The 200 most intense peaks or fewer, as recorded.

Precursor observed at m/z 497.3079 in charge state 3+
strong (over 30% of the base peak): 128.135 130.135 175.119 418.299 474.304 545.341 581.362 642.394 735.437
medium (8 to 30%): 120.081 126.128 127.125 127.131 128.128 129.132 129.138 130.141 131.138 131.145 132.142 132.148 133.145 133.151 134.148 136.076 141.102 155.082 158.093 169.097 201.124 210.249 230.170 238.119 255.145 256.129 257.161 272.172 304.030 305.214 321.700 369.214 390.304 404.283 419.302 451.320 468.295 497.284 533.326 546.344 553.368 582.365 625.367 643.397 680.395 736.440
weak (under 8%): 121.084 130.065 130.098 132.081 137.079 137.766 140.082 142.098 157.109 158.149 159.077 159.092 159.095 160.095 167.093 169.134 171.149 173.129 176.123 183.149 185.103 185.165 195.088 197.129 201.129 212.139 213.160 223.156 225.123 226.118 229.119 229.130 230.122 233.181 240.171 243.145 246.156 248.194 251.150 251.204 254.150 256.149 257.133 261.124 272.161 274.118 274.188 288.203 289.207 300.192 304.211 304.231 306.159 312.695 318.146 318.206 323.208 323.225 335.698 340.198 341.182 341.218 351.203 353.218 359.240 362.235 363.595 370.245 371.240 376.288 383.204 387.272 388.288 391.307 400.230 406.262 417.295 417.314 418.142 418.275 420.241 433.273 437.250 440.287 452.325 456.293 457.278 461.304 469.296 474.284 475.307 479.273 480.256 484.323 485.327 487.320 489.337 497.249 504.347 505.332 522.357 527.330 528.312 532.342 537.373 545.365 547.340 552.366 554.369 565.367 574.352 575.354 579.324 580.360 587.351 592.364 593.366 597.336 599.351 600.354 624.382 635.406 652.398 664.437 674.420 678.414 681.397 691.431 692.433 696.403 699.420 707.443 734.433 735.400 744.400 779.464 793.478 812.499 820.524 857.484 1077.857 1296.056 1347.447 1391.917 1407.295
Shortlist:
1) [TMTpro]-LYPGIPASLVR: confident, 99%
Monoisotopic mass: 1488.8989 Da
Mass error: +2.0 ppm
Intensity explained: 69%
Bonds covered: 10 of 10
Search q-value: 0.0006
Taxon: Rattus norvegicus
Neutral mass: 1488.902 Da
Peak assignments:
* 126.128 = reporter ion
* 127.125 = reporter ion
* 127.131 = reporter ion
* 128.128 = reporter ion
* 128.135 = reporter ion
* 129.132 = reporter ion
* 129.138 = reporter ion
* 130.135 = reporter ion
* 130.141 = reporter ion
* 131.138 = reporter ion
* 131.145 = reporter ion
* 132.142 = reporter ion
* 132.148 = reporter ion
* 133.145 = reporter ion
* 133.151 = reporter ion
* 134.148 = reporter ion
* 136.076 = immonium Y
* 137.079 = immonium Y 13C
* 141.102 = int. PA-CO
* 155.082 = int. PG
* 157.109 = y(1)-H2O
* 158.093 = y(1)-NH3
* 159.077 = int. AS
* 169.097 = int. PA
* 173.129 = int. SL-CO
* 175.119 = y(1)
* 176.123 = y(1) 13C
* 185.165 = int. LV-CO
* 201.124 = int. SL
* 213.160 = int. LV
* 238.119 = int. PAS-H2O
* 254.150 = int. ASL-H2O
* 256.129 = int. PAS
* 257.133 = int. PAS 13C
* 257.161 = y(2)-NH3
* 261.124 = int. YP
* 272.161 = int. ASL
* 274.188 = y(2)
* 300.192 = int. SLV
* 305.214 = whole tag
* 312.695 = y(6)-H2O^2
* 318.146 = int. YPG
* 321.700 = y(6)^2
* 369.214 = int. IPAS
* 370.245 = y(3)-NH3
* 387.272 = y(3)
* 390.304 = a(1)
* 391.307 = a(1) 13C
* 418.299 = b(1)
* 419.302 = b(1) 13C
* 456.293 = y(4)-H2O
* 457.278 = y(4)-NH3
* 474.304 = y(4)
* 475.307 = y(4) 13C
* 527.330 = y(5)-H2O
* 528.312 = y(5)-NH3
* 545.341 = y(5)
* 546.344 = y(5) 13C
* 553.368 = a(2)
* 554.369 = a(2) 13C
* 581.362 = b(2)
* 582.365 = b(2) 13C
* 624.382 = y(6)-H2O
* 625.367 = y(6)-NH3
* 642.394 = y(6)
* 643.397 = y(6) 13C
* 678.414 = b(3)
* 707.443 = a(4)
* 735.437 = b(4)
* 736.440 = b(4) 13C
* 812.499 = y(8)

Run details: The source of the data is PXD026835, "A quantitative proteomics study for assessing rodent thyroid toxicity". The sample analysed here came from Rattus norvegicus. Sample details: strain: Wistar (RjHan:WI), male; material: liver; fraction: 1. Protein digestion was performed with trypsin. The fragmentation method was HCD, and the measurements were made on Q Exactive HF.